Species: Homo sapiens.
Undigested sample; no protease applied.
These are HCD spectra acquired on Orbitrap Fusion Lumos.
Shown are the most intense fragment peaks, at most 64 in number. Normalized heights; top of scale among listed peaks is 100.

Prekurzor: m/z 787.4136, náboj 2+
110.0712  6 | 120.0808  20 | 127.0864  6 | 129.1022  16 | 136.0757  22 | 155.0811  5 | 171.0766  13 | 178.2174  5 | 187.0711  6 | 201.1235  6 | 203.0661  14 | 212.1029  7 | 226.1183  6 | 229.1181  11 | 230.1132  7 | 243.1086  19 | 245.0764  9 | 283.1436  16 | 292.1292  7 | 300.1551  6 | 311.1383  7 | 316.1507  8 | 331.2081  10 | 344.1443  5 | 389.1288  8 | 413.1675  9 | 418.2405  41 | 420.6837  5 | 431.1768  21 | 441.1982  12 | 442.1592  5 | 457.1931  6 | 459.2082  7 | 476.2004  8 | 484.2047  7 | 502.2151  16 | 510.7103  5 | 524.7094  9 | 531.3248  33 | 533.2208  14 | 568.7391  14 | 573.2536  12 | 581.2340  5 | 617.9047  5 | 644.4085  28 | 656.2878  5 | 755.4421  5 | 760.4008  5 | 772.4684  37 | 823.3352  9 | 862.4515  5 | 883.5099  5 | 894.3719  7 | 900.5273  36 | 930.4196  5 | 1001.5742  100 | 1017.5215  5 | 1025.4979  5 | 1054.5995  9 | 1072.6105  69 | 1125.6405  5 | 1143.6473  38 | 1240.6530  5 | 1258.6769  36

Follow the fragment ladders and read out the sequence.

From precursor m/z 787.4136 and charge 2+, the neutral mass comes to 1572.813 Da.

The y series goes from the C-terminus, and its starting value is water plus a proton (19.018):
y? 331.2081: +312.1903 = perhaps R + R
y? 418.2405: +87.0324 = S
y? 531.3248: +113.0843 = L/I
y? 644.4085: +113.0837 = L/I
y? 772.4684: +128.0599 = Q
y? 900.5273: +128.0589 = Q
y? 1001.5742: +101.0469 = T
y? 1072.6105: +71.0363 = A
y? 1143.6473: +71.0368 = A
y? 1258.6769: +115.0296 = D
What is left from the last y ion to MH+: 315.14 = an unresolved gap

b ladder from the N-terminus, baseline proton = 1.007:
b2 203.0661: +202.0588 = a gap that could be A + M, or C + V, or D + S
b3 316.1507: +113.0846 = L/I
b4 431.1768: +115.0261 = D
b5 502.2151: +71.0383 = A
b6 573.2536: +71.0385 = A
b? 930.4196: +357.1660 = an unresolved gap

Putting the steps together: {202.0588}LDAATQQLLS{312.1903}. This is not a full sequence. Leu and Ile weigh the same, so both are written L.

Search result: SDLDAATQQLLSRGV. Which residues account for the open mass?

SD weighs 202.059, for the gap of 202.0588.
RGV weighs 312.191, for the gap of 312.1903.
The whole peptide comes to 1572.811 Da, against 1572.813 measured.

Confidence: 99%
Identified fragments: DA internal (187.07), LS internal (201.12), b2 (203.07), TQ-18 internal (212.10), DL internal (229.12), TQ internal (230.11), LDA internal (300.16), b3 (316.15), y3 (331.21), DLD internal (344.14), b4-18 (413.17), y4 (418.24), b4 (431.18), b5-18 (484.20), b5 (502.22), y5 (531.32), b6 (573.25), y6 (644.41), b7-18 (656.29), y7-17 (755.44), y7 (772.47), y8 (900.53), b9 (930.42), y9 (1001.57), b10-18 (1025.50), y10-18 (1054.60), y10 (1072.61), y11-18 (1125.64), y11 (1143.65), y12 (1258.68)